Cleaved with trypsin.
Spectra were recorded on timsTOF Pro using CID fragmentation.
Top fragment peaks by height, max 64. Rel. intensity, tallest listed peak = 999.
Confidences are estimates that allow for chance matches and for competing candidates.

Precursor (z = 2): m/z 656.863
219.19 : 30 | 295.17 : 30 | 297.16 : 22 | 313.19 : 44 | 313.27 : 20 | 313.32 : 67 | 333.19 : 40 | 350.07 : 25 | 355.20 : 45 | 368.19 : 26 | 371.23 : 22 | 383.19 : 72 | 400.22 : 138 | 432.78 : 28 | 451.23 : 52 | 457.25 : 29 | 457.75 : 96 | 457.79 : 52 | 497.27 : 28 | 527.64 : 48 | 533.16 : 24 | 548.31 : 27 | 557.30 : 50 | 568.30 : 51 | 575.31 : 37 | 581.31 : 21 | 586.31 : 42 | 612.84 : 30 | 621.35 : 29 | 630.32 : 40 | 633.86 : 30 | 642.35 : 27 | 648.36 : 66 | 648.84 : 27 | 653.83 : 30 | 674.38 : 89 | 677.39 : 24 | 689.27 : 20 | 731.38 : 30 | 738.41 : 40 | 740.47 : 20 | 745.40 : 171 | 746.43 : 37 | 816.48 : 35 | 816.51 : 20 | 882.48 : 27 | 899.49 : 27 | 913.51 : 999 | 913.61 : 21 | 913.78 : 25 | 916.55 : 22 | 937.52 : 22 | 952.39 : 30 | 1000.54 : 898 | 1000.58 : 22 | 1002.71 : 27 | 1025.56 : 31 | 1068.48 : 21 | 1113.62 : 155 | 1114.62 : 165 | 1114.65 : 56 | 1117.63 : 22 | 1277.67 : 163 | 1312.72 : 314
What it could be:
#1 AQLSPAAVEIGRT, 99%
PTMs: none
Calculated mass: 1311.7147 Da
Bond coverage: 9 of 12
Termini: one end was not made by the enzyme
Ion assignments:
219.19 : 30 (n/a) | 295.17 : 30 (b3-H2O) | 297.16 : 22 (n/a) | 313.19 : 44 (b3) | 313.27 : 20 (n/a) | 313.32 : 67 (n/a) | 333.19 : 40 (y3) | 350.07 : 25 (n/a) | 355.20 : 45 (n/a) | 368.19 : 26 (n/a) | 371.23 : 22 (n/a) | 383.19 : 72 (b4-NH3) | 400.22 : 138 (b4) | 432.78 : 28 (n/a) | 451.23 : 52 (n/a) | 457.25 : 29 (y9 2+) | 457.75 : 96 (n/a) | 457.79 : 52 (n/a) | 497.27 : 28 (b5) | 527.64 : 48 (n/a) | 533.16 : 24 (n/a) | 548.31 : 27 (y11-H2O 2+) | 557.30 : 50 (y5-H2O) | 568.30 : 51 (b6) | 575.31 : 37 (y5) | 581.31 : 21 (n/a) | 586.31 : 42 (n/a) | 612.84 : 30 (y12-NH3 2+) | 621.35 : 29 (y12 2+) | 630.32 : 40 (n/a) | 633.86 : 30 (n/a) | 642.35 : 27 (n/a) | 648.36 : 66 (precursor-NH3 2+) | 648.84 : 27 (n/a) | 653.83 : 30 (n/a) | 674.38 : 89 (y6) | 677.39 : 24 (n/a) | 689.27 : 20 (n/a) | 731.38 : 30 (n/a) | 738.41 : 40 (b8) | 740.47 : 20 (n/a) | 745.40 : 171 (n/a) | 746.43 : 37 (n/a) | 816.48 : 35 (n/a) | 816.51 : 20 (n/a) | 882.48 : 27 (n/a) | 899.49 : 27 (n/a) | 913.51 : 999 (y9) | 913.61 : 21 (n/a) | 913.78 : 25 (n/a) | 916.55 : 22 (n/a) | 937.52 : 22 (n/a) | 952.39 : 30 (n/a) | 1000.54 : 898 (y10) | 1000.58 : 22 (n/a) | 1002.71 : 27 (n/a) | 1025.56 : 31 (n/a) | 1068.48 : 21 (n/a) | 1113.62 : 155 (y11) | 1114.62 : 165 (y11 M+1) | 1114.65 : 56 (n/a) | 1117.63 : 22 (n/a) | 1277.67 : 163 (n/a) | 1312.72 : 314 (precursor)